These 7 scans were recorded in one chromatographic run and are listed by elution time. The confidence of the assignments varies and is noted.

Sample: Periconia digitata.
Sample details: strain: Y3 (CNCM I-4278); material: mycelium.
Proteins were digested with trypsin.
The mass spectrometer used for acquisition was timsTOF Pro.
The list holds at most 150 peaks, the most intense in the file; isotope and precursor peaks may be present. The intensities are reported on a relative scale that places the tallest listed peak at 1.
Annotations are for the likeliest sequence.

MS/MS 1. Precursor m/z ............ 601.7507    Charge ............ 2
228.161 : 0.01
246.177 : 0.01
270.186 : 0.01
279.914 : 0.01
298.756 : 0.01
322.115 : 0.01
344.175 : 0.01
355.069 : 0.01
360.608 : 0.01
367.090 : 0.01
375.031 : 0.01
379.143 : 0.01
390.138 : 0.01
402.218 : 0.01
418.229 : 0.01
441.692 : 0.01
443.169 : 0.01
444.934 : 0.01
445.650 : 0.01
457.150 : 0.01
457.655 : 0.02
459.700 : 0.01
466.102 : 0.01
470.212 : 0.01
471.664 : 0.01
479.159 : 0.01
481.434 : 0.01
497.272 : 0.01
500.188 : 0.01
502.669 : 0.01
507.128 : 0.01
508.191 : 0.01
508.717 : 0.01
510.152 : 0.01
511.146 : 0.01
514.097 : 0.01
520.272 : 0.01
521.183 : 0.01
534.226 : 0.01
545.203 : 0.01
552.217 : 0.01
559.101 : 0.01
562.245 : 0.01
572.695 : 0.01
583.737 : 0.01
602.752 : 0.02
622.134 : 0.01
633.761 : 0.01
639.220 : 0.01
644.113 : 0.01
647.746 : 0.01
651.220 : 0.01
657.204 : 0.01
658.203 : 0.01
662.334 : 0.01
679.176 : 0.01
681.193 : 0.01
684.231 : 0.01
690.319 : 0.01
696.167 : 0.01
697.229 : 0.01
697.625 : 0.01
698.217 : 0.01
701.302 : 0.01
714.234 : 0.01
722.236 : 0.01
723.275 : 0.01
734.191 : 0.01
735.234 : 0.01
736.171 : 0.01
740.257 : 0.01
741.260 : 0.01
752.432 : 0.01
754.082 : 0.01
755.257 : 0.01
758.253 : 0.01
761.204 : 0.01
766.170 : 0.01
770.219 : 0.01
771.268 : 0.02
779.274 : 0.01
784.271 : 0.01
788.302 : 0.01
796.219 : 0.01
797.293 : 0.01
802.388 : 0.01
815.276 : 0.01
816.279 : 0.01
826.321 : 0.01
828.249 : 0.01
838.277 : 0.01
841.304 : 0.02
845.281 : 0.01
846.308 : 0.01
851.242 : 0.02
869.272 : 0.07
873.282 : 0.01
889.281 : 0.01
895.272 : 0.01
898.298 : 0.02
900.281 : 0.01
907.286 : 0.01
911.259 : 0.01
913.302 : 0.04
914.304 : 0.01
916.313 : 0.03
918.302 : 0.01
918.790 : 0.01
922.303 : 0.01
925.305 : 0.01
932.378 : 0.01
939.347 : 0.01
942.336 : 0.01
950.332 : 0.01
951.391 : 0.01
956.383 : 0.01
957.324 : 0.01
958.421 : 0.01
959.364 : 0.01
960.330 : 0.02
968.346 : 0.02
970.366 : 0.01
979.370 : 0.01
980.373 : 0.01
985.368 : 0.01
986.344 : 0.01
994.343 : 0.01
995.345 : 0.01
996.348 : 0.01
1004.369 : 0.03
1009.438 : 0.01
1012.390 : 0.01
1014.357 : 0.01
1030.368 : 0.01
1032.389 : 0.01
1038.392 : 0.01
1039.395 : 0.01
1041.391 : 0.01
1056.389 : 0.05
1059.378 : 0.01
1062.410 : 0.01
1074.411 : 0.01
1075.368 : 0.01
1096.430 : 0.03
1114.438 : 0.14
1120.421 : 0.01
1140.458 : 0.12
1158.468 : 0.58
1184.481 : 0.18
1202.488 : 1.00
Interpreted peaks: y2 246.177 | b3 270.186 | y3-NH3 344.175 | y4 418.229 | y10++ 552.217 | b6 684.231 | y7-H2O 784.271 | b9 957.324 | y9-H2O 986.344 | y9 1004.369 | b10-H2O 1038.392 | b10-H2O 13C 1039.395 | b10 1056.389 | parent 1202.488
Candidates:
1) VVAMTETGDVK with an iron(III) ion in place of three protons (+52.911 Da) (unlocalised) [low, 40%]
2) something else [low, 60%]

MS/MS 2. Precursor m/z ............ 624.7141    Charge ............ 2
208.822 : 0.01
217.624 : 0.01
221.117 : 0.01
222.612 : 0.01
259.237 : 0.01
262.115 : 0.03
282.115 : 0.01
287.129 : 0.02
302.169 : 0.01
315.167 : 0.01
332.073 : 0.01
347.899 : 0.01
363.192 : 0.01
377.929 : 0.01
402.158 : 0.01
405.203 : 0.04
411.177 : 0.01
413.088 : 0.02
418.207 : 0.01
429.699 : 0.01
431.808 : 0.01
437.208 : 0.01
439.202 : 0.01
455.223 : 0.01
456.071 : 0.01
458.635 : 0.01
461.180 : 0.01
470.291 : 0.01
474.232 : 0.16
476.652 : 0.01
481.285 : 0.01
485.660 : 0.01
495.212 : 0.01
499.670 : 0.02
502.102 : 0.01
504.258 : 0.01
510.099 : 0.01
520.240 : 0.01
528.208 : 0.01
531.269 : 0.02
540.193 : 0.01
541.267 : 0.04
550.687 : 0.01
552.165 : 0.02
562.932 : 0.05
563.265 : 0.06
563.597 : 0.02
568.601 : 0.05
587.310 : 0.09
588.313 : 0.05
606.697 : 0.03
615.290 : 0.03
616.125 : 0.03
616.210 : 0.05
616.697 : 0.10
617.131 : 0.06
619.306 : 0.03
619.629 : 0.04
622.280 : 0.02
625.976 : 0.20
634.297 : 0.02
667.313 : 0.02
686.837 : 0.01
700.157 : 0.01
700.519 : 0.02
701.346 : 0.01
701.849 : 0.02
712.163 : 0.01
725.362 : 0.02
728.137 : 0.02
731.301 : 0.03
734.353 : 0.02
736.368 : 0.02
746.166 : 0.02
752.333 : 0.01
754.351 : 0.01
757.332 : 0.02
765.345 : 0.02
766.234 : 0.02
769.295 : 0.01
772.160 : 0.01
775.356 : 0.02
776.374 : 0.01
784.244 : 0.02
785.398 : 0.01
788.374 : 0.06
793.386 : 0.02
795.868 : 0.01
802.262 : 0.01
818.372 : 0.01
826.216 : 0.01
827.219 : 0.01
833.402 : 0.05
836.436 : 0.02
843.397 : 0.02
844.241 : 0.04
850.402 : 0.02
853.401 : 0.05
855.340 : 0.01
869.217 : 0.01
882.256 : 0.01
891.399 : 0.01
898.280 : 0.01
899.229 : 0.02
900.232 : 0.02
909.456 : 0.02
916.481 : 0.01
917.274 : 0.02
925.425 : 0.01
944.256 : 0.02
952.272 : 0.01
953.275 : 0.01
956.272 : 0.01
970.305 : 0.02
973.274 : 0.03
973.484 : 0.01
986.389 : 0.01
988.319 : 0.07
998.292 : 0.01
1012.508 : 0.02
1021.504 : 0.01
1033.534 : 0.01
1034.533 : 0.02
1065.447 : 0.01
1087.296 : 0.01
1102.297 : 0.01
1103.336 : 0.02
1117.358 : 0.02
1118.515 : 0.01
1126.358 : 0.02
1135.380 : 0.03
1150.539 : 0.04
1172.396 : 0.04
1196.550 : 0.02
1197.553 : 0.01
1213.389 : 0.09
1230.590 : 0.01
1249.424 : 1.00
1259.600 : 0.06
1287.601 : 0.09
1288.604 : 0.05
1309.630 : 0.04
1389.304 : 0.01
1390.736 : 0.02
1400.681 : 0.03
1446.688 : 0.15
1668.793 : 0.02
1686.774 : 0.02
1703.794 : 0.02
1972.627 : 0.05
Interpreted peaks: no ion series assigned
Candidates: unknown

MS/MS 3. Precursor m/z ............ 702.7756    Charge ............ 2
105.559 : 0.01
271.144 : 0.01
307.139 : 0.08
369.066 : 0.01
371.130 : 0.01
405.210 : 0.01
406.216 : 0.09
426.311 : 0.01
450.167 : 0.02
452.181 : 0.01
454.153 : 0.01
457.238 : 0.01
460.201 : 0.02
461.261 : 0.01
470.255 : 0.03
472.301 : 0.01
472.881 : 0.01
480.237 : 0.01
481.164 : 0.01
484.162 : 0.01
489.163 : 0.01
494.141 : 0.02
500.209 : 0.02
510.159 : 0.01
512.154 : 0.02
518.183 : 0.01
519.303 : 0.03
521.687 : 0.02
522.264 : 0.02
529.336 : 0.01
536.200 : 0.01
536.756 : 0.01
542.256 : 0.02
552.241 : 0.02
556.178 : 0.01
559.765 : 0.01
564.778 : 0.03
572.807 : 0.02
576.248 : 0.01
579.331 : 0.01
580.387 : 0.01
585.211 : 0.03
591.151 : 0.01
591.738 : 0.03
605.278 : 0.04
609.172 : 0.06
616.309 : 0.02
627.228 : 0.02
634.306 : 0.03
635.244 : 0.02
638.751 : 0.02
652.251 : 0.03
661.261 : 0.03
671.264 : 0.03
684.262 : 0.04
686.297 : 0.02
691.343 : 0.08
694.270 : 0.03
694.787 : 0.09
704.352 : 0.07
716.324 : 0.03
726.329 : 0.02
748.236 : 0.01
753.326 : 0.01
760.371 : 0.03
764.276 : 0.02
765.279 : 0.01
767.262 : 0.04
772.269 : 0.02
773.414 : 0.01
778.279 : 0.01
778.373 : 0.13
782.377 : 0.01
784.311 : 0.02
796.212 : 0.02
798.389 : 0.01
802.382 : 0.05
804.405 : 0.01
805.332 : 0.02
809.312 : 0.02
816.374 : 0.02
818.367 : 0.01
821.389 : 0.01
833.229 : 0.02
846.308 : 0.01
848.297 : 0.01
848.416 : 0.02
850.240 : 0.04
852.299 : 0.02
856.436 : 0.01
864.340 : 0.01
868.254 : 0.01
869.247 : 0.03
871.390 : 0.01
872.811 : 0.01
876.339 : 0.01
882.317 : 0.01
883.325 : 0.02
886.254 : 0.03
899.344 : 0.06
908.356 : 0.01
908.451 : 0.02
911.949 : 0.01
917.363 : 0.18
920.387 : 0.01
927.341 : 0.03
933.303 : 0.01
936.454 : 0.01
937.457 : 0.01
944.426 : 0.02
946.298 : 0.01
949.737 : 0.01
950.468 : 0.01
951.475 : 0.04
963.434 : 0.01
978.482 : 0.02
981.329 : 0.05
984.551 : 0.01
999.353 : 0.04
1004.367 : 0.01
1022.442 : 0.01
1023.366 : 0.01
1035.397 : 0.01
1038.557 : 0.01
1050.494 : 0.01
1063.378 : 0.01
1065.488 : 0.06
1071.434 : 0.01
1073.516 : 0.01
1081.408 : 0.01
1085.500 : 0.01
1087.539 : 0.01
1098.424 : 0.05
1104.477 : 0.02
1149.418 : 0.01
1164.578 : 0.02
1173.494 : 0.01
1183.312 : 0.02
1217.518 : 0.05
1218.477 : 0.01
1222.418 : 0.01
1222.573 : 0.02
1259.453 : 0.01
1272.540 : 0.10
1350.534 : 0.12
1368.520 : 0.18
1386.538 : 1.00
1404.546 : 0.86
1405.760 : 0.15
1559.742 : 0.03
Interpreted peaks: y2 307.139 | y3 406.216 | y9-NH3++ 500.209 | y4 519.303 | y10++ 552.241 | b6-H2O 609.172 | y5-H2O 616.309 | y6 691.343 | parent-NH3++ 694.270 | y7-H2O 760.371 | y7 778.373 | b9-H2O 868.254 | b9 886.254 | y8-H2O 899.344 | y8 917.363 | b10-H2O 981.329 | b10 999.353 | b11 1098.424 | y11 1218.477
Candidates:
1) EGDSVDSGDLVC(cam)K + an aluminium ion in place of three protons (+23.958 Da) (site open) [fairly high, 90%]

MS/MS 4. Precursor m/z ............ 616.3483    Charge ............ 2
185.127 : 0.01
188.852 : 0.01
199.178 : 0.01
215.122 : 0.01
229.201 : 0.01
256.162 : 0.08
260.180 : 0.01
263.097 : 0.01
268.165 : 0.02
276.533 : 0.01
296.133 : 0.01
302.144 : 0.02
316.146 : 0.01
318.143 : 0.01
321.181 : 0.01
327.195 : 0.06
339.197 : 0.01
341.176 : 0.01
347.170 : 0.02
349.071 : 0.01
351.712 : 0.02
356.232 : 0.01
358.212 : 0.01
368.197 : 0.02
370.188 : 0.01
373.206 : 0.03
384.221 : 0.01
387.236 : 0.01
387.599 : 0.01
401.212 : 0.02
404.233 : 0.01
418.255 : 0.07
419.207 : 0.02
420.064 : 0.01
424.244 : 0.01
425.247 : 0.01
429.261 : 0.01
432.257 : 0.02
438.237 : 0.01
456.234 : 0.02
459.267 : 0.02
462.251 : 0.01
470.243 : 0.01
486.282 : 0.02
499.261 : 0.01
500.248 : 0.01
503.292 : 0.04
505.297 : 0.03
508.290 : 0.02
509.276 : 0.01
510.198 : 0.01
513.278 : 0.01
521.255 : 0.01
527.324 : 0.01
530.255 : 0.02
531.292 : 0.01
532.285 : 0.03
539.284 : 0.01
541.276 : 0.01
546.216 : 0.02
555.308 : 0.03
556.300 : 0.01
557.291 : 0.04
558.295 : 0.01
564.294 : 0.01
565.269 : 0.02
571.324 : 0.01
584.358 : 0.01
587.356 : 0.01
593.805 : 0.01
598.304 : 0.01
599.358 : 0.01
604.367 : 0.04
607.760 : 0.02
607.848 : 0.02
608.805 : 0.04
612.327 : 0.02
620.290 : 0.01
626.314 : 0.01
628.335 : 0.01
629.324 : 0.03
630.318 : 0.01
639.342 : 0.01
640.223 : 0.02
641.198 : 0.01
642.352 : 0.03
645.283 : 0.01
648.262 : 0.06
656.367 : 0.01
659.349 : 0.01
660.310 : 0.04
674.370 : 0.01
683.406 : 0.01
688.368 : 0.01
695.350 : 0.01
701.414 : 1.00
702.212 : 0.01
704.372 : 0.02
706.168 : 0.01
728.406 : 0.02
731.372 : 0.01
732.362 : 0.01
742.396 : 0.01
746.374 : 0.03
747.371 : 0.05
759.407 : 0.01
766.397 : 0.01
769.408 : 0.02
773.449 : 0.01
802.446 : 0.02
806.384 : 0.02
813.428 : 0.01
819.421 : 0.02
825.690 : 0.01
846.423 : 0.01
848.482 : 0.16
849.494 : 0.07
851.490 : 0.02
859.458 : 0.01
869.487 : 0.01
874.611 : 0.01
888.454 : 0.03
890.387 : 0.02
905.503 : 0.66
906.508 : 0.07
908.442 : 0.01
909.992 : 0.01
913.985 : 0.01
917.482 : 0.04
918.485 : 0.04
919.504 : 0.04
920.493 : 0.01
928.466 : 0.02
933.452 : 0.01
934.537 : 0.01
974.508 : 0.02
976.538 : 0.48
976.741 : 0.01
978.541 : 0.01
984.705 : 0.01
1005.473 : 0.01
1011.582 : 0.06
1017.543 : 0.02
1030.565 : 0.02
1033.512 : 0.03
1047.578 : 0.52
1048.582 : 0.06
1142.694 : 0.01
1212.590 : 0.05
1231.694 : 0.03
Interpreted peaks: b2 185.127 | b3 256.162 | internal-AAGF 347.170 | b5 384.221 | a6 503.292 | y5 505.297 | b6-H2O 513.278 | b6 531.292 | internal-PVSTAV 555.308 | y6 604.367 | b7 628.335 | y7-H2O 683.406 | y7 701.414 | y8 848.482 | y9 905.503 | y9 13C 906.508 | y10 976.538 | y11 1047.578 | y11 13C 1048.582 | parent 1231.694
Candidates:
1) ALAAGFPVSTAVK [high, 99%]

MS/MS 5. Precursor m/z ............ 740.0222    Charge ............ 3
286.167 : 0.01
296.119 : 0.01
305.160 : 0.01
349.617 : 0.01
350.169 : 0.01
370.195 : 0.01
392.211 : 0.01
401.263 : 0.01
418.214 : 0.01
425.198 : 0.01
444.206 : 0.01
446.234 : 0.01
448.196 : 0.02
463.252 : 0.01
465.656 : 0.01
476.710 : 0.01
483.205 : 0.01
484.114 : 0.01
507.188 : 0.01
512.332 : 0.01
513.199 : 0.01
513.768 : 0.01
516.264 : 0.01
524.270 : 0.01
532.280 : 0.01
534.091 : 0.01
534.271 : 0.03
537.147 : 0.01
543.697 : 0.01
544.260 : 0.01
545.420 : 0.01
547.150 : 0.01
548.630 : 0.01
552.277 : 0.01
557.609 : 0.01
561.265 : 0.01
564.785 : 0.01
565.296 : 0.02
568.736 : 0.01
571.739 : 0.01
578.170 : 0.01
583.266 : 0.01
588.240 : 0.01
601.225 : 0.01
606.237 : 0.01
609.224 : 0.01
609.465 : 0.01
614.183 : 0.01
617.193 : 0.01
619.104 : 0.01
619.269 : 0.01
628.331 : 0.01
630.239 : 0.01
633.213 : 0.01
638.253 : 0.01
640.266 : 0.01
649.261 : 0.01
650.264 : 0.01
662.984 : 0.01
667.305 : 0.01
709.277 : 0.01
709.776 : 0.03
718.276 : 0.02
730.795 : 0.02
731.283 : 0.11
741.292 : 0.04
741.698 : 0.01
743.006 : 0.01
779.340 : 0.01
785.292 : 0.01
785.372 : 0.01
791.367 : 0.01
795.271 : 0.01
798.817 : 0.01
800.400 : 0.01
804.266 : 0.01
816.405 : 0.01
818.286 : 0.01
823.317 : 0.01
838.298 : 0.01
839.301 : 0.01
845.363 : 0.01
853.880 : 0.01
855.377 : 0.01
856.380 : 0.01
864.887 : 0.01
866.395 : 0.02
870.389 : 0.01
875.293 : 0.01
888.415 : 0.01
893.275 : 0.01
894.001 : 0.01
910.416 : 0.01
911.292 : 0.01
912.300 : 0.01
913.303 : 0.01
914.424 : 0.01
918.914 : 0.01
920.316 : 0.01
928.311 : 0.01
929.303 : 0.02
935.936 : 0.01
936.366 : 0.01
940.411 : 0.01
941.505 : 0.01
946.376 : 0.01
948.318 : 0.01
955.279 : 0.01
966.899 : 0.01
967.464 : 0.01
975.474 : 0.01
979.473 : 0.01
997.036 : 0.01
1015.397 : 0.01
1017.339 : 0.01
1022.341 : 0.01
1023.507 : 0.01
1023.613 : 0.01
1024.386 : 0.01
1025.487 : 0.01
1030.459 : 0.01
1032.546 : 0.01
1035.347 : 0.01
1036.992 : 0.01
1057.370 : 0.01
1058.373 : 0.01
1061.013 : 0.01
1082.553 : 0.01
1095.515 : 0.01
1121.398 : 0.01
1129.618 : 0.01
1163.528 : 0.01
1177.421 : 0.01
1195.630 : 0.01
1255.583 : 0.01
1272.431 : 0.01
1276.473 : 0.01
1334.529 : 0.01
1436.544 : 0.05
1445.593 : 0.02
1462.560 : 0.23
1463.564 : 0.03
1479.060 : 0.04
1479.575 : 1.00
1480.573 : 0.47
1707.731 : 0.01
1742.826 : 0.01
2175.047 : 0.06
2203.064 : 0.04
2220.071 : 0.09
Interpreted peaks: y4 392.211 | y6 628.331 | y16-NH3++ 845.363 | y16++ 853.880 | y17++ 910.416 | y19++ 1023.507 | y11 1082.553 | y12 1195.630
Candidates:
1) TALLLDNTQLGPNSVHVSSAK with an iron(III) ion in place of three protons (+52.911 Da); the site is not settled [low, 40%]
2) PYAVFFNQTGFANWWTLR [very low, 5%]
3) something else [low, 55%]
The fragments do not clearly separate these candidates.

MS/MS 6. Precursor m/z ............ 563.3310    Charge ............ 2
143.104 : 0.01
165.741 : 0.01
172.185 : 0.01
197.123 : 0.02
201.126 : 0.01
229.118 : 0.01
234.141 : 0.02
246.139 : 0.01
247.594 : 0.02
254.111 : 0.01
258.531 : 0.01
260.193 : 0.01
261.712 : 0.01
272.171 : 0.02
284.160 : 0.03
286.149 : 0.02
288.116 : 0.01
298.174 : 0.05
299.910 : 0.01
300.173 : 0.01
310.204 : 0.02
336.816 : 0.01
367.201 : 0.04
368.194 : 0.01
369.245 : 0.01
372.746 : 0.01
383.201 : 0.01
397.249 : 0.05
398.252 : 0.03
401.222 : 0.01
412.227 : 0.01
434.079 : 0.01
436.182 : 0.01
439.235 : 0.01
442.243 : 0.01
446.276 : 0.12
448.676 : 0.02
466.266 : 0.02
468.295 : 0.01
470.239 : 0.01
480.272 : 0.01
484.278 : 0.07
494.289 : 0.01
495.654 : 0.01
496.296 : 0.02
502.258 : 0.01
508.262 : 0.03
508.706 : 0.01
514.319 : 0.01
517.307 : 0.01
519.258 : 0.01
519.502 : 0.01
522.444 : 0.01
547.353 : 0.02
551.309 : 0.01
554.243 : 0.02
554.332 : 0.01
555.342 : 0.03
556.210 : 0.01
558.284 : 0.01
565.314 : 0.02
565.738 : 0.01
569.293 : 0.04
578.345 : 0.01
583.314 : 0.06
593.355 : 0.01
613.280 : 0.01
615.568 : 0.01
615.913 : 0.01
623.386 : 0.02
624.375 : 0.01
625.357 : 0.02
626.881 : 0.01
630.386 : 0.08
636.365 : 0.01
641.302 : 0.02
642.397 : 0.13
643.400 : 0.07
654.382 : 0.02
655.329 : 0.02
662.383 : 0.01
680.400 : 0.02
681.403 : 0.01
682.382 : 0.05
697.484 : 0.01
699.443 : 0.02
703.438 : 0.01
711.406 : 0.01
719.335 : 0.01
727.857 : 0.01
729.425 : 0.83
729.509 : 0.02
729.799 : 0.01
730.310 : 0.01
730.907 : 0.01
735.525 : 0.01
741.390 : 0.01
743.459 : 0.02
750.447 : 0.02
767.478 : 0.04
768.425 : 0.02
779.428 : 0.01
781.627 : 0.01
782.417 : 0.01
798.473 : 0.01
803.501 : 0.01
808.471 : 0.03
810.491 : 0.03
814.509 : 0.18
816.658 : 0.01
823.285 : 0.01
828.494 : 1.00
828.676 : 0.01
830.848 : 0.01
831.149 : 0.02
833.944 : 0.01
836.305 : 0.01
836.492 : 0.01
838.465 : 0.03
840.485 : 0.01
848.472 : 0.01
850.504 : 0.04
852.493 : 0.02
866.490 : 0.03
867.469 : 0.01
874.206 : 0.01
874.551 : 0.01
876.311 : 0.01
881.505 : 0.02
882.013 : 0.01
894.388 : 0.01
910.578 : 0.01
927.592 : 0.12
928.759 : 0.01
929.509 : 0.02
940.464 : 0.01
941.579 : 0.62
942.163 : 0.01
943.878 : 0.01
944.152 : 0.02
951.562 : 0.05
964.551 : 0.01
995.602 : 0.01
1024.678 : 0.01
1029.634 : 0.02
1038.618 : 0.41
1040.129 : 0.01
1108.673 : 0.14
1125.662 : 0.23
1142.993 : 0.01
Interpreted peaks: y2 260.193 | internal-VSP 284.160 | b3 298.174 | b4 397.249 | y3 446.276 | b5-H2O 466.266 | internal-SPVW 470.239 | b5 484.278 | parent-H2O++ 554.332 | y5 642.397 | y5 13C 643.400 | b7-H2O 662.383 | b7 680.400 | b7 13C 681.403 | y6-H2O 711.406 | y6 729.425 | y7-H2O 810.491 | y7 828.494 | b8-H2O 848.472 | b8 866.490 | y8 941.579 | y9 1038.618 | parent 1125.662
Candidates:
1) SPIVSPVWLK [high, 99%]

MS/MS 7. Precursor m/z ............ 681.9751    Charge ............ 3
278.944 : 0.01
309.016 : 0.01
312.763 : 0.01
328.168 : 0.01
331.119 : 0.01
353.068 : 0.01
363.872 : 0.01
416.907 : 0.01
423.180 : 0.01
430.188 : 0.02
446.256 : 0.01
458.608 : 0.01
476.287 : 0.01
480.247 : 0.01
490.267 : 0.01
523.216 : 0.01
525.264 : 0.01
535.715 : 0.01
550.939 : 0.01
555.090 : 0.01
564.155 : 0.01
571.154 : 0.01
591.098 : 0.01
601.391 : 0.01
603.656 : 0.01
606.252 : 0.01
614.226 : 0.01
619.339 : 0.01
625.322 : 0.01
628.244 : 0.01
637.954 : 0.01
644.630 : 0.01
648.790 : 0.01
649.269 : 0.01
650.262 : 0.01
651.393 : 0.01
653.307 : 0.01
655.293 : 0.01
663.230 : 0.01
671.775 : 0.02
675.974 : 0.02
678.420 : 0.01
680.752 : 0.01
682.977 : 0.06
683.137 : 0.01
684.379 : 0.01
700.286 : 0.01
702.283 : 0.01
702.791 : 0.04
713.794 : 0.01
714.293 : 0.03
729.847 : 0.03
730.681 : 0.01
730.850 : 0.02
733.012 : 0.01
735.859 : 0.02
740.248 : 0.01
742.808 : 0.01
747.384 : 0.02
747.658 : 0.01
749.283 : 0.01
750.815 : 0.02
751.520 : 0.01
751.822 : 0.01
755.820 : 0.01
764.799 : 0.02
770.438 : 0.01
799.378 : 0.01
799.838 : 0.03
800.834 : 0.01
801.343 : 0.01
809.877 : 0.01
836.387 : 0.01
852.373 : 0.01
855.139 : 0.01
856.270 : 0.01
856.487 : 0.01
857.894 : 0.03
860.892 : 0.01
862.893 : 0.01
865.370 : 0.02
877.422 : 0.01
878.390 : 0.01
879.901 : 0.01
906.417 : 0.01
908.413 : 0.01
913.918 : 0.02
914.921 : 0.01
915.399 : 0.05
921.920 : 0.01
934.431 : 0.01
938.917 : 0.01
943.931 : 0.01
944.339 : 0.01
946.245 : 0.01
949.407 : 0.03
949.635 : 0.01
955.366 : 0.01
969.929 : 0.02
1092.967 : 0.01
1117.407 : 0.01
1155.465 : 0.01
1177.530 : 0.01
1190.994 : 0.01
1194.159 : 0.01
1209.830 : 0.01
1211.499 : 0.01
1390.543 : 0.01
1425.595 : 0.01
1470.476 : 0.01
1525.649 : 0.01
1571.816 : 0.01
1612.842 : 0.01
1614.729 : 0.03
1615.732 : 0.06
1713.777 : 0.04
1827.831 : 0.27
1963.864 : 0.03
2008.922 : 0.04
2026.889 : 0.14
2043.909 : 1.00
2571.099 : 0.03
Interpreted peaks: b3 331.119 | b4 430.188 | y4 446.256 | b5-H2O 525.264 | b6-NH3 625.322 | parent-H2O+++ 675.974 | y14-NH3++ 742.808 | y7 747.384 | b8 856.487 | y10 1117.407 | y15 1614.729 | y16 1713.777 | y17 1827.831 | parent 2043.909
Candidates:
1) DTNVIVLTAMGEETAIDAK plus an iron(III) ion in place of three protons (+52.911 Da), site not determined [very low, 35%]
2) something else [medium, 65%]